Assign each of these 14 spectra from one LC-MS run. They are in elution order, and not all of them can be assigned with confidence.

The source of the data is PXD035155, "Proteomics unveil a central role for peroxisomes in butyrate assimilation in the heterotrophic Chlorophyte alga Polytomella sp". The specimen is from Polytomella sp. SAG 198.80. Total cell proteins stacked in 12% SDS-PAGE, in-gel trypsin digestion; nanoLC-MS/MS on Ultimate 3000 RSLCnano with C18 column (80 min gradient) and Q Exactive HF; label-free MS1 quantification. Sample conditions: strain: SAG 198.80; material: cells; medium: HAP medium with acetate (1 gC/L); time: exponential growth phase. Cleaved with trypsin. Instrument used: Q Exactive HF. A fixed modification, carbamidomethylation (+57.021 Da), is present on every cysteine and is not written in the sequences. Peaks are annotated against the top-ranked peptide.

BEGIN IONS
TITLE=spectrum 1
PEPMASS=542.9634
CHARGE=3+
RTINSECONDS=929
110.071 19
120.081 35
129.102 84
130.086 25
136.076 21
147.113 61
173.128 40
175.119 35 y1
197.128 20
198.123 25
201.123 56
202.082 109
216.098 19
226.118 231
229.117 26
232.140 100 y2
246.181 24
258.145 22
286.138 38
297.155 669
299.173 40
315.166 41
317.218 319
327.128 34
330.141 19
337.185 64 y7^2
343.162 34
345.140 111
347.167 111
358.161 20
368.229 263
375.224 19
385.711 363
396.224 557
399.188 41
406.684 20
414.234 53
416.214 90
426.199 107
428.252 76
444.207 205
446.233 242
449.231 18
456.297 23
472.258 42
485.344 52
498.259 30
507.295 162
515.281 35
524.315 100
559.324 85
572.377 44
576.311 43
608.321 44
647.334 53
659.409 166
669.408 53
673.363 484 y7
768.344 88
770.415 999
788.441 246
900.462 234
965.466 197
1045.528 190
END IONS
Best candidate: SAASPLAATLAAAVAEGR - 90%

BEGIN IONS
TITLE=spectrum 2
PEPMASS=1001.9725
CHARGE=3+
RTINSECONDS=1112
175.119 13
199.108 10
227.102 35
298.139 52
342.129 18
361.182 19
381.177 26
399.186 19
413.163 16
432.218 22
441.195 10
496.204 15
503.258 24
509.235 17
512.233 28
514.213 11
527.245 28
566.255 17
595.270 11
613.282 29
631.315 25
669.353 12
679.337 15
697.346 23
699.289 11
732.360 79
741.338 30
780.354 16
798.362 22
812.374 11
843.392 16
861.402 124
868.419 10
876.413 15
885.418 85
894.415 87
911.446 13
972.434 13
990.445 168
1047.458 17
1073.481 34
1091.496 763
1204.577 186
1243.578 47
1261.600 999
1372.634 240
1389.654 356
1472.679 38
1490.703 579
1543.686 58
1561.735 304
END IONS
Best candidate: no reliable match

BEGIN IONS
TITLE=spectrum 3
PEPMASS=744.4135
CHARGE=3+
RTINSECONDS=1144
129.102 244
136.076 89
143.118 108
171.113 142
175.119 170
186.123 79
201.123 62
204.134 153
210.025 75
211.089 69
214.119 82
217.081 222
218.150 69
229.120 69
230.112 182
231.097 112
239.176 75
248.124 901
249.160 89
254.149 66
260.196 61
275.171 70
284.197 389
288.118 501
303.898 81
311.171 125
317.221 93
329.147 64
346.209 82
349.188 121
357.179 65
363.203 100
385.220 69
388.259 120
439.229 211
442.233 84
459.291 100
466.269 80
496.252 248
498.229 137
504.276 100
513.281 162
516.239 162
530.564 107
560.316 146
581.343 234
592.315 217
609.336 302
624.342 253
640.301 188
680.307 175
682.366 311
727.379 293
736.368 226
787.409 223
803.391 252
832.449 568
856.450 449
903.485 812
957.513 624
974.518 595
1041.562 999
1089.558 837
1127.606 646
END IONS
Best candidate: no reliable match

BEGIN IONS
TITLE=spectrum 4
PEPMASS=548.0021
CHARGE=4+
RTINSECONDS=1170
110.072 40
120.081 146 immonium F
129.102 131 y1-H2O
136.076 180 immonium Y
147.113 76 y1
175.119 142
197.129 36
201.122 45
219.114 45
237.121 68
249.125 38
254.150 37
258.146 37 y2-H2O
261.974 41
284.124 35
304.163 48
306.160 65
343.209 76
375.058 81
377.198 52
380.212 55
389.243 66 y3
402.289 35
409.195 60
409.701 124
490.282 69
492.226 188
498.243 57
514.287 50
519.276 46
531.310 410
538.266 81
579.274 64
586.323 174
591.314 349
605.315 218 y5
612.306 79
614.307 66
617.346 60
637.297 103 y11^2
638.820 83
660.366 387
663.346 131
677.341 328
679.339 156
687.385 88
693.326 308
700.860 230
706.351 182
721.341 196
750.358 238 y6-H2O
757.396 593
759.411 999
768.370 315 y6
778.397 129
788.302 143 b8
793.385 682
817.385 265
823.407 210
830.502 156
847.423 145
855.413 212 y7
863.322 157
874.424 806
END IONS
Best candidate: GGEDDKDAKEFAASYSEIEK - 90%

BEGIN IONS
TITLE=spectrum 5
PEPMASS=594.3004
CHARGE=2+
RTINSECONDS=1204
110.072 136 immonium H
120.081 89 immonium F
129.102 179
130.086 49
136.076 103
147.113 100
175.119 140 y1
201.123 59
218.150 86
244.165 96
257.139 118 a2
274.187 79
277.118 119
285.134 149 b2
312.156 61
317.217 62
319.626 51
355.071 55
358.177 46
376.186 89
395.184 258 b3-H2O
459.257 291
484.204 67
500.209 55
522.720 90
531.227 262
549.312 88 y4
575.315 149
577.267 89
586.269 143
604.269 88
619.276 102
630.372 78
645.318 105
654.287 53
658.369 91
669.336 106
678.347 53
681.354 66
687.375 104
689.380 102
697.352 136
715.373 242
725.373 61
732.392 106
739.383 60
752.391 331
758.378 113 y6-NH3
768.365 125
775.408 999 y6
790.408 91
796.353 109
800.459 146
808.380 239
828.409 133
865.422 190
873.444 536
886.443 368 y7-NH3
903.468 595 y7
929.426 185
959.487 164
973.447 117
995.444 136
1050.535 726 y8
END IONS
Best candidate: HFQPEFLNR - 98%

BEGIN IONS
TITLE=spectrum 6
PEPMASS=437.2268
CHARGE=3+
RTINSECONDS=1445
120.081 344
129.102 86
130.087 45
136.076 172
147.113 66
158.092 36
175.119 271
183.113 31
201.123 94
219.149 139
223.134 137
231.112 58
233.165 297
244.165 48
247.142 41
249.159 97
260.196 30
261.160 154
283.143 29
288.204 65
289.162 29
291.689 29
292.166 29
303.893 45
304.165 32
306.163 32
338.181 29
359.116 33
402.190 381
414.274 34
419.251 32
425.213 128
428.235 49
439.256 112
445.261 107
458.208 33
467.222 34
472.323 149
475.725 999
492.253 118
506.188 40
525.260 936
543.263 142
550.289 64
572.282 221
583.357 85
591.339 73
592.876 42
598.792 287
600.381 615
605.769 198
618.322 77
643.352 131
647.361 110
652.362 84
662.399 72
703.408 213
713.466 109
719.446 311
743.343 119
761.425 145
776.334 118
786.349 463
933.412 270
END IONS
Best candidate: unassigned

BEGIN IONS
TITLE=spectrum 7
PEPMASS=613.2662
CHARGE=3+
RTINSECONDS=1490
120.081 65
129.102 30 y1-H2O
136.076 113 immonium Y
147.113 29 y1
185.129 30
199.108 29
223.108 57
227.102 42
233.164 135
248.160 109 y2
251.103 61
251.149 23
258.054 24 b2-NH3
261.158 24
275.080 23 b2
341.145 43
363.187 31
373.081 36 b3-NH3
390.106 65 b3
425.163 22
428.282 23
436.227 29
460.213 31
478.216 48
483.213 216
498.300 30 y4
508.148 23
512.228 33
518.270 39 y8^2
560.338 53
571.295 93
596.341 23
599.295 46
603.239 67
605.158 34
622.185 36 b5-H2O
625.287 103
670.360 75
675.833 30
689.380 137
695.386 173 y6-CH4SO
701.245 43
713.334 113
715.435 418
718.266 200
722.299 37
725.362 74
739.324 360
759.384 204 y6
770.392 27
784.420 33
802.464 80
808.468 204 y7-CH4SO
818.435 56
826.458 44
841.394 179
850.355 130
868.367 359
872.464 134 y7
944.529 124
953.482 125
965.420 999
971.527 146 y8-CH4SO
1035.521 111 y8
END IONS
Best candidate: CNDYSYYIM[Oxidation]NHLTK - 90%

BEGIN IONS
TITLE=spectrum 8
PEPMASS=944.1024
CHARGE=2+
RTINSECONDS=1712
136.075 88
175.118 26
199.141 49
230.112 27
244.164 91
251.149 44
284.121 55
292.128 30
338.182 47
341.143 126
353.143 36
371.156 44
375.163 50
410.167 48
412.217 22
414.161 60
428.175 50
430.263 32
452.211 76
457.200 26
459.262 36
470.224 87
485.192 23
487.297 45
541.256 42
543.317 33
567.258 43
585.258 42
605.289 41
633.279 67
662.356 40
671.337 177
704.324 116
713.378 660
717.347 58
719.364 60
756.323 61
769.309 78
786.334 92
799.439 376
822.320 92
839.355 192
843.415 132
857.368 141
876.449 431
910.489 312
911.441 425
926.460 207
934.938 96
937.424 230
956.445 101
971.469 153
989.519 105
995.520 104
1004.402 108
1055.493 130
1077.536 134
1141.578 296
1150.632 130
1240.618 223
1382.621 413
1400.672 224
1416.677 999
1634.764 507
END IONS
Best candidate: unassigned

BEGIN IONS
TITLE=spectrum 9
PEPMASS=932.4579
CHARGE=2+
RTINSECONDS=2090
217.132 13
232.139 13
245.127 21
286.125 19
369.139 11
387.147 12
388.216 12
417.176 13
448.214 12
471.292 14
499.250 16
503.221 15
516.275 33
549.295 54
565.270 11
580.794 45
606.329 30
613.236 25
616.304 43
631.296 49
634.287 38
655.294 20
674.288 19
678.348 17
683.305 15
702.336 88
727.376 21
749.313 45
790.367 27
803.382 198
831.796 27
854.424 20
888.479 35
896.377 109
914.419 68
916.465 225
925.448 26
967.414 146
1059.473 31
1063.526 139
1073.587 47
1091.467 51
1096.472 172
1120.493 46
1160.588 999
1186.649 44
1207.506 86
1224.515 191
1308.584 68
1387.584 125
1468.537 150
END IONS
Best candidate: no confident match

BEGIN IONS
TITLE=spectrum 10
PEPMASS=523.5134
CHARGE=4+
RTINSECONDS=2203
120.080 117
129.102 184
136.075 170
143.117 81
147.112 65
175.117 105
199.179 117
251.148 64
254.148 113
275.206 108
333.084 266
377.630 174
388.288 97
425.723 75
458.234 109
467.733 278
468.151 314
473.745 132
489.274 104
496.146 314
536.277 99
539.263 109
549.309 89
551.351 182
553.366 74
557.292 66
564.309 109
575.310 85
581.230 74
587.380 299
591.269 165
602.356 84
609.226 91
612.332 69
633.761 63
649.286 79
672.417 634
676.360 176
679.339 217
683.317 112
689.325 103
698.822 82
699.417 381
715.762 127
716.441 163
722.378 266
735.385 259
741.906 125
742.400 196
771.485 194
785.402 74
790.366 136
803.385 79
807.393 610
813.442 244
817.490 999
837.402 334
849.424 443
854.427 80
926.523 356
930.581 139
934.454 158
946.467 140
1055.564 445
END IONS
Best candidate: no confident match

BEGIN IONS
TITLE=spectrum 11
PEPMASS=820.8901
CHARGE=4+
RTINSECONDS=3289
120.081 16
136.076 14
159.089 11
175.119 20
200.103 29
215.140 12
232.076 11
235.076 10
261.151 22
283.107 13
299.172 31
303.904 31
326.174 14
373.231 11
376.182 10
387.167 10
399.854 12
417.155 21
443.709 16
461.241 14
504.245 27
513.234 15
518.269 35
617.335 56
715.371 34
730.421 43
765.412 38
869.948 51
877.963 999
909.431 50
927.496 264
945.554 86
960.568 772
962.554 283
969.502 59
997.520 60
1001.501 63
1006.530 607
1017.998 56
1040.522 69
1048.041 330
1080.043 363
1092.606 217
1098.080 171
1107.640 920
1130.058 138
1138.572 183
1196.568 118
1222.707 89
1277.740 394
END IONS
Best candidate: not identified

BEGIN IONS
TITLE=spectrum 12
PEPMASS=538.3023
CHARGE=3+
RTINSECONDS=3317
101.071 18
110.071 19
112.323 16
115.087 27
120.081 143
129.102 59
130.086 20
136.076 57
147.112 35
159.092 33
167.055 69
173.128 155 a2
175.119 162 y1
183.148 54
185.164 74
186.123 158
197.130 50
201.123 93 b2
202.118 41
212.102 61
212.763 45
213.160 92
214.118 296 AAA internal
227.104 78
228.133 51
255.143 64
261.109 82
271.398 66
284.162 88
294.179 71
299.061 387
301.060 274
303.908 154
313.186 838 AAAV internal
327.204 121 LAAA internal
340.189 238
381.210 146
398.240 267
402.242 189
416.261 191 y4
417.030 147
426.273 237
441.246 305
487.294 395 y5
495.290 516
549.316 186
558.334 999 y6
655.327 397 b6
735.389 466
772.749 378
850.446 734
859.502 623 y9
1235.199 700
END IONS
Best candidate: SLDPEIVSTLAAAVAR - 90%

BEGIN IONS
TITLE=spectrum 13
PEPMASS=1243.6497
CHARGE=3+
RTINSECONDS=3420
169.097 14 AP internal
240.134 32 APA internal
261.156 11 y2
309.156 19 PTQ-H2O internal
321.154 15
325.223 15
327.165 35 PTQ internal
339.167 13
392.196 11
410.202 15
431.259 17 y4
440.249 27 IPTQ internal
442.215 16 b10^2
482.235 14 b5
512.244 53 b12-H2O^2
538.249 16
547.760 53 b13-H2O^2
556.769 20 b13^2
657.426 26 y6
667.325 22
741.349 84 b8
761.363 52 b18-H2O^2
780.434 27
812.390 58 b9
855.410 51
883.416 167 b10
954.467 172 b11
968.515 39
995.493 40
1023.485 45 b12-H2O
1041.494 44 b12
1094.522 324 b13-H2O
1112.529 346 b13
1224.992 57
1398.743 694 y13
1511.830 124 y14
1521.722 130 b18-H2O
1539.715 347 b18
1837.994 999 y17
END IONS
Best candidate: HASSVTSAAAASAPASTAPAAIPTQLPEDTIADLLAVNK - 90%

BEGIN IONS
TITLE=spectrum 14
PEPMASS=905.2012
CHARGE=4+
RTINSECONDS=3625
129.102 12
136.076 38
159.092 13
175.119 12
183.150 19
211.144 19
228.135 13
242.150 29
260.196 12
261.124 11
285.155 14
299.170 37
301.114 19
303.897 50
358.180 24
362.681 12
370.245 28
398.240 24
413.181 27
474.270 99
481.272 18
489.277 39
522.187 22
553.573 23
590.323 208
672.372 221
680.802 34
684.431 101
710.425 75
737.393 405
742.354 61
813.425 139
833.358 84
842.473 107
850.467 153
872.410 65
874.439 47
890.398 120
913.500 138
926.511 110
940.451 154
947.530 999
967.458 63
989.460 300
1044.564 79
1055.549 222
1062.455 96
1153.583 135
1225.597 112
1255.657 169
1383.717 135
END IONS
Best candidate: no reliable match